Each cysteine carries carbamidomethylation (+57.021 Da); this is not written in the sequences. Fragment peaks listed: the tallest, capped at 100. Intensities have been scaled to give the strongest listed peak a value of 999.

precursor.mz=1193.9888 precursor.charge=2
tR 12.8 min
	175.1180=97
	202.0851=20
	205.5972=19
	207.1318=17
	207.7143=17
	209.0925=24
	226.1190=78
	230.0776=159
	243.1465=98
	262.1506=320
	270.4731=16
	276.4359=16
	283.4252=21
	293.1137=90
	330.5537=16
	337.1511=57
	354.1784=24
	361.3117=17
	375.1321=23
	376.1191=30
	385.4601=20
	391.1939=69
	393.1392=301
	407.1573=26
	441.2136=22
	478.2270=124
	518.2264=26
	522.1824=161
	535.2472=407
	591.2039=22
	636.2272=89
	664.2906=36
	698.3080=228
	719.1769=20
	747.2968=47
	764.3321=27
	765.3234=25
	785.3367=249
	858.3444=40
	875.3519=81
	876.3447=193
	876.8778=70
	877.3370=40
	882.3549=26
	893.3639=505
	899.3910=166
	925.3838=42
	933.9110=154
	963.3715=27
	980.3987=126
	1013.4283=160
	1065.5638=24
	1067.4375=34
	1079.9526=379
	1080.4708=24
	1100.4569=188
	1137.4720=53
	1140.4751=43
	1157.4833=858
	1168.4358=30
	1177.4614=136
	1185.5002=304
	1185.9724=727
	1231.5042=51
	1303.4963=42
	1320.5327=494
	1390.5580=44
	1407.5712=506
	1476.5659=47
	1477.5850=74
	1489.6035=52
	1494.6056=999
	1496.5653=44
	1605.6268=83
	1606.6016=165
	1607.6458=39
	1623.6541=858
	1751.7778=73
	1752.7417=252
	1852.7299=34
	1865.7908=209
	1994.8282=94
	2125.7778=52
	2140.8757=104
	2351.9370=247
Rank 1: NDYENKESSYGSNNSYGSESR
Est. probability: 0.99
Modifications: none
Formula: C96H139N29O43
Calculated mass: 2385.9582 Da
Error: +2.0 ppm
Backbone bonds with an ion: 19 of 20
From protein: Uncharacterized protein (SMACR_00823, A0A8S9A2A6)
Annotated peaks: y1 (175.1180); y2 (262.1506); y3 (391.1939); y4 (478.2270); y5 (535.2472); y6 (698.3080); y7 (785.3367); y8 (899.3910); y9 (1013.4283); y10 (1100.4569); y11 (1157.4833); y12 (1320.5327); y13 (1407.5712); y14 (1494.6056); y15 (1623.6541); y17 (1865.7908); y18 (1994.8282); b2 (230.0776); b3 (393.1392); b4 (522.1824); b5 (636.2272); b6 (764.3321); b7 (893.3639); b8 (980.3987); b9 (1067.4375); b16 (1852.7299); y5-NH3 (518.2264); y8-NH3 (882.3549); y13-NH3 (1390.5580); y14-NH3 (1477.5850); y15-H2O (1605.6268); y15-NH3 (1606.6016); y19-NH3 (2140.8757); b3-H2O (375.1321); b3-NH3 (376.1191); b6-NH3 (747.2968); b7-H2O (875.3519); b7-NH3 (876.3447); b8-NH3 (963.3715); a2 (202.0851); internal NK (243.1465); internal YE (293.1137); internal YEN (407.1573)

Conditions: Source organism: Sordaria macrospora. Proteins were proteolysed with trypsin.